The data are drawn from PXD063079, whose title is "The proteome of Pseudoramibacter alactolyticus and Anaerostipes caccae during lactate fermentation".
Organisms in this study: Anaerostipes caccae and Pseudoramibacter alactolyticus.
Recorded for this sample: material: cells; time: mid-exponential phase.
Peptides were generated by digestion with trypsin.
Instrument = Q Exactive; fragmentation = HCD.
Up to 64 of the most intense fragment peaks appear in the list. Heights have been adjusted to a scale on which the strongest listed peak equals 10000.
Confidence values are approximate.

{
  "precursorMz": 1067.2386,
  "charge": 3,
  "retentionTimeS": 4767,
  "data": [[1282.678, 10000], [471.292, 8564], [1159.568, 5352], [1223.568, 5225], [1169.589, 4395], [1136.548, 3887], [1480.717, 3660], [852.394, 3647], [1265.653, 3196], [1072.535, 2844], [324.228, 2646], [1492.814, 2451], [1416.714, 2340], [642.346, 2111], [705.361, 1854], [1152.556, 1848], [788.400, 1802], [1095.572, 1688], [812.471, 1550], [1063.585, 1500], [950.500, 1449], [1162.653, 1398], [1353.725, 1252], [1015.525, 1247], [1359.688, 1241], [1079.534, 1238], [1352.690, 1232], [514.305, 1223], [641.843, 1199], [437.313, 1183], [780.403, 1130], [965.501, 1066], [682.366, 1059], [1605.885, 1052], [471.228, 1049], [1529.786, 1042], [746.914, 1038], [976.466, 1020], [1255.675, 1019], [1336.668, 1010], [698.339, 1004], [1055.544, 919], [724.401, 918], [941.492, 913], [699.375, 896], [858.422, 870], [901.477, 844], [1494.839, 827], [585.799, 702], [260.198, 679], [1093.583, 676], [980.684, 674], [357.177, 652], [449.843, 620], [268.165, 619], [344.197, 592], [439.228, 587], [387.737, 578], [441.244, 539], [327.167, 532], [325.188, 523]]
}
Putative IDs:
1. IGFPVANIEDNIPLLIGSISGNIM(+15.99)SM(+15.99)PNLK - fairly high
Chemical formula: C142H235N35O44S2
Precursor error: +8.5 ppm
Bond coverage: 13 of 29
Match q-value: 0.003
From protein: Ribulose bisphosphate carboxylase large chain, catalytic domain protein (HMP0721_2045, E6MJ60)
Protein positions: 104-133
Observed mass: 3198.694 Da
Labelled peaks: {"471.292": "y4", "1223.568": "y11", "1136.548": "y10", "1480.717": "y14", "852.394": "y7", "1265.653": "b12-H2O", "324.228": "internal IPL", "1416.714": "y14-CH4SO", "705.361": "y6", "1152.556": "b11-H2O", "788.400": "y15-H2O²⁺", "812.471": "b8", "1063.585": "y20-H2O²⁺", "950.500": "y18-NH3²⁺", "1015.525": "y9-CH4SO", "1359.688": "y13-CH4SO", "1079.534": "y9", "514.305": "b5", "437.313": "internal IPLL", "682.366": "b7-NH3", "1336.668": "y12", "941.492": "b9", "699.375": "b7", "901.477": "y17-H2O²⁺", "260.198": "y2", "357.177": "internal NIE", "268.165": "internal PVA", "344.197": "internal FPV", "325.188": "internal NIP"}